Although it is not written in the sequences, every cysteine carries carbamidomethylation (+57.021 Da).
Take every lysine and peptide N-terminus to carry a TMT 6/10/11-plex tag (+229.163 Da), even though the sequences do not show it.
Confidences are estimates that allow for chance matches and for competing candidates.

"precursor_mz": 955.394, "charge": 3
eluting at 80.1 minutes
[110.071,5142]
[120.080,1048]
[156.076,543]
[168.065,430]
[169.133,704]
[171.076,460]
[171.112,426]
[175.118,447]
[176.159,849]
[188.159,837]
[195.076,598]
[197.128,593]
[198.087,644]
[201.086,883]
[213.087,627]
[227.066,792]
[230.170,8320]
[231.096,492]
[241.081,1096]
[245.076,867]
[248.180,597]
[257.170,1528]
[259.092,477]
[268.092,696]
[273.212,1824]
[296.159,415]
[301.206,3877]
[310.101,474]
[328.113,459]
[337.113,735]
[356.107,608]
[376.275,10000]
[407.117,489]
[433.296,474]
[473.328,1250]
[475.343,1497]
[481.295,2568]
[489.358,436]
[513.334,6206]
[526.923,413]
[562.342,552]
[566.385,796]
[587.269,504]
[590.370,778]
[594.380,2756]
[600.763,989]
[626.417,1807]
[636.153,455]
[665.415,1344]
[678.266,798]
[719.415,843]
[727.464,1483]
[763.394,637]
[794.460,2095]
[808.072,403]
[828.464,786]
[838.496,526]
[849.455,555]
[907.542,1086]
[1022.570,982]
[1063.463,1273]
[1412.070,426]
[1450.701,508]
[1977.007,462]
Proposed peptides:
- APT[Phospho]LAELDS[Phospho]S[Phospho]ES[Phospho]EEETLHK [0.95]
Calculated monoisotopic mass: 2863.1662 Da; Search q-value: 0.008; Species: Homo sapiens; Order taken from the database: P2-A5, E6-E15
Identified fragments: 110.071 (Imm-H), 201.086 (int AE), 213.087 (int ET-H2O), 230.170 (cleaved tag), 231.096 (int ET), 241.081 (int EE-H2O), 257.170 (y(2)++), 259.092 (int EE), 273.212 (a(1)), 301.206 (b(1)), 376.275 (y(1)), 481.295 (b(3)-H3PO4), 513.334 (y(2)), 594.380 (b(4)-H3PO4), 626.417 (y(3)), 665.415 (b(5)-H3PO4), 727.464 (y(4)), 763.394 (b(5)), 794.460 (b(6)-H3PO4), 838.496 (y(5)-H2O), 907.542 (b(7)-H3PO4), 1022.570 (b(8)-H3PO4)

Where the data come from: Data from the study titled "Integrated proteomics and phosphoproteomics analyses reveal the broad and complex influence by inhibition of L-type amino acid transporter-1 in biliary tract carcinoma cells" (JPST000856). Species sampled: Homo sapiens. Experimental condition: strain: KKU-100; material: biliary tract cancer cells; extract: IMAC phosphopeptide enrichment. Proteins were digested with trypsin. Instrument = Q Exactive.